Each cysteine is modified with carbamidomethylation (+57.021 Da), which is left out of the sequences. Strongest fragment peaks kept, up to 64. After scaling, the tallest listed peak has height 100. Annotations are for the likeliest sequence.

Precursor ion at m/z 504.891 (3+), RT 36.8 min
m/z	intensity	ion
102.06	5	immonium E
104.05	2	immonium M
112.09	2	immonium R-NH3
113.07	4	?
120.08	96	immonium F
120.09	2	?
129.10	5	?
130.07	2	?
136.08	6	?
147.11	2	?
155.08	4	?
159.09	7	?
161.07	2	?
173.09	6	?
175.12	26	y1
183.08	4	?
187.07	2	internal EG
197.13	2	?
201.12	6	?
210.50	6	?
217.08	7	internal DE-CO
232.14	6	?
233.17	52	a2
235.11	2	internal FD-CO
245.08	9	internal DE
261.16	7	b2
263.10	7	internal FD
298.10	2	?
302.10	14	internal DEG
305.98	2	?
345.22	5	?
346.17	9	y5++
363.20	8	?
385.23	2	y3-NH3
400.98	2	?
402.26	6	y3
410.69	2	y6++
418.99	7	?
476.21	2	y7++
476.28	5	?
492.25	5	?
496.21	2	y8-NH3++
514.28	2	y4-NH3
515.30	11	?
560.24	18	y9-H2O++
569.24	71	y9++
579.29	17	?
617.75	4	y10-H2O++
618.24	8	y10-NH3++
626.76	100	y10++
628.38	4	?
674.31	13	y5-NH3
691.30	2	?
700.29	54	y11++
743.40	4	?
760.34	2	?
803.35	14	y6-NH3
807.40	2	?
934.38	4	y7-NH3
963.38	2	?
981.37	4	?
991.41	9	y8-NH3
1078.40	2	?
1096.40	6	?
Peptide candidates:
#1 LFDEGMECEARR (prob. 99%)
Modifications: only the fixed ones | Share of listed intensity explained: 78% | Backbone bonds with an ion: 8 of 11 | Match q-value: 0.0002 | Neutral mass: 1511.651 Da | Order taken from the database: E4-G5, C8-E9, A10-R11

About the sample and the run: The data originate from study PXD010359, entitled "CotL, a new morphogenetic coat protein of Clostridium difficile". The sample was obtained from Clostridioides difficile 630. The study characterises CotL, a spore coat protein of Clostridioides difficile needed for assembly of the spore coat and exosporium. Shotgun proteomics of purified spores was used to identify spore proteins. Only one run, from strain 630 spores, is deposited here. Recorded for this sample: strain: 630; material: spores; extract: total spore proteins, urea 8 M. The proteins underwent trypsin digestion. The peptide ions were fragmented by HCD; the mass spectrometer was Q Exactive HF.